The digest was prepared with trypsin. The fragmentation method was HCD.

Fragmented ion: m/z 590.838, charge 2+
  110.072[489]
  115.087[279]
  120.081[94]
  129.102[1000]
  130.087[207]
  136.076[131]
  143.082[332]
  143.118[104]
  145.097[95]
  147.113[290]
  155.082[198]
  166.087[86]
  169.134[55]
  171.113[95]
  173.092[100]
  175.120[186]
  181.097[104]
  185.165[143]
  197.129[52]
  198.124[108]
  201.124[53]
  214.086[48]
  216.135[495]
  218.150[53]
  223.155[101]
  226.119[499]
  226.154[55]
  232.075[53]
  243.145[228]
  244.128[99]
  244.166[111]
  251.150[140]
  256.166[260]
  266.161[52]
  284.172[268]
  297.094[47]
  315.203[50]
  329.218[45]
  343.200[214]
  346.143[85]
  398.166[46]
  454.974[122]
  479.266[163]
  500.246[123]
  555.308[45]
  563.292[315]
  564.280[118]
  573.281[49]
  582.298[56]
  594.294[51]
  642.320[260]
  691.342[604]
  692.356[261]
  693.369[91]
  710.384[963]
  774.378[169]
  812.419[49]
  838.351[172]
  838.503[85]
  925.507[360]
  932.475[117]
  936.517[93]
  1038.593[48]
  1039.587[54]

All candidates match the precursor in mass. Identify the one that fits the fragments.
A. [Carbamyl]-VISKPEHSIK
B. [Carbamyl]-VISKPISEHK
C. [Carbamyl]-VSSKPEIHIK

Answer: B

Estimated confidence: very high, 99%
Peak annotations:
147.113  y1
284.172  y2
500.246  y4
710.384  y6
925.507  y8
1038.593  y9
143.082  b1
256.166  b2
343.200  b3
129.102  y1-H2O
130.087  y1-NH3
266.161  y2-H2O
115.087  a1
315.203  a3
329.218  int(ISK)
564.280  int(PISEH)
110.072  immonium H
1039.587  y9 M+1